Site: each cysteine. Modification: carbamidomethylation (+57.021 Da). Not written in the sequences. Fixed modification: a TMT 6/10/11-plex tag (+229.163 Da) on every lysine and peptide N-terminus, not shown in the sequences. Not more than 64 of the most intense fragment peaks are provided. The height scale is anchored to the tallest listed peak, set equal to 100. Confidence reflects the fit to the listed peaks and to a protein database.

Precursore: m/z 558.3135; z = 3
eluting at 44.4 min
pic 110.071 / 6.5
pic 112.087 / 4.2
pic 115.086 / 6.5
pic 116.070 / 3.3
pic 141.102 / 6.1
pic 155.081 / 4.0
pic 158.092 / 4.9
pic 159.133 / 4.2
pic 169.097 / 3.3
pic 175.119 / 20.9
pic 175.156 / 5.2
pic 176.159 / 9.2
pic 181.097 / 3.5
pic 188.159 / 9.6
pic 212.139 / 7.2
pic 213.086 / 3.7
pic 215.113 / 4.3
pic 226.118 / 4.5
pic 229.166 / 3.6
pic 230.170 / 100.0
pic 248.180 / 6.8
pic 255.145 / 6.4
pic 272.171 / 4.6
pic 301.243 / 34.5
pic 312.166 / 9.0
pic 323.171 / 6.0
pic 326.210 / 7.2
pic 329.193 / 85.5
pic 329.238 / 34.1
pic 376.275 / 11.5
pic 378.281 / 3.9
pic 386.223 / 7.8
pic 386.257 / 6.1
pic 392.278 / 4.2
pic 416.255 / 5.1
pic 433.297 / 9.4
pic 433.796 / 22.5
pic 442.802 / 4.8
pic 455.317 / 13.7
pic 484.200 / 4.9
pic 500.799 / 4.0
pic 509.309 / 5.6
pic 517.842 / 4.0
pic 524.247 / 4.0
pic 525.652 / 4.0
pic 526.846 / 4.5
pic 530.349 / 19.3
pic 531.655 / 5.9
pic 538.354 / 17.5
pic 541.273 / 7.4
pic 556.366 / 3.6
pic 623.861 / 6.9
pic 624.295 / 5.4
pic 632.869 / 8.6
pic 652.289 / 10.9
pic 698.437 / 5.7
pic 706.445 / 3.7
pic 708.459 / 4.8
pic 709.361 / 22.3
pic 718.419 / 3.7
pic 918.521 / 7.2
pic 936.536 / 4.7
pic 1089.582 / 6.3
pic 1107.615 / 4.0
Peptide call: VPKT(ph)PAPDGPR [very high]
Modified residues: phosphorylation on T4 | Formula: C66[13C]8H124N17[15N]2O22P | Mass error: +4.3 ppm | Intensity explained: 61% | Backbone bonds with an ion: 7 of 10 | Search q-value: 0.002 | Protein: Patatin-like phospholipase domain-containing protein 6 (PNPLA6, Q8IY17) | Measured neutral mass: 1671.919 Da
Peak labels: 112.087 -> imm(R-NH3), 141.102 -> internal-PA-CO, 155.081 -> internal-GP, 158.092 -> y1-NH3, 169.097 -> internal-PA, 175.119 -> y1, 213.086 -> internal-PD, 230.170 -> cleaved tag, 255.145 -> y2-NH3, 272.171 -> y2, 301.243 -> a1, 312.166 -> y3-NH3, 329.193 -> y3, 329.238 -> b1, 392.278 -> b3²⁺, 433.796 -> b4-H3PO4²⁺, 455.317 -> internal-PK, 517.842 -> b6-H3PO4²⁺, 524.247 -> y5-NH3, 525.652 -> prec-H3PO4³⁺, 541.273 -> y5, 623.861 -> y10-H3PO4²⁺, 709.361 -> y7

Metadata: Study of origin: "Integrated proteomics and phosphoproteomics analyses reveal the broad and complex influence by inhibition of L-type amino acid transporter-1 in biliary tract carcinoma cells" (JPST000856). Taxonomy: Homo sapiens. The sample: strain: KKU-100; material: biliary tract cancer cells; extract: IMAC phosphopeptide enrichment. Digestion was done with trypsin. Data acquired on Q Exactive.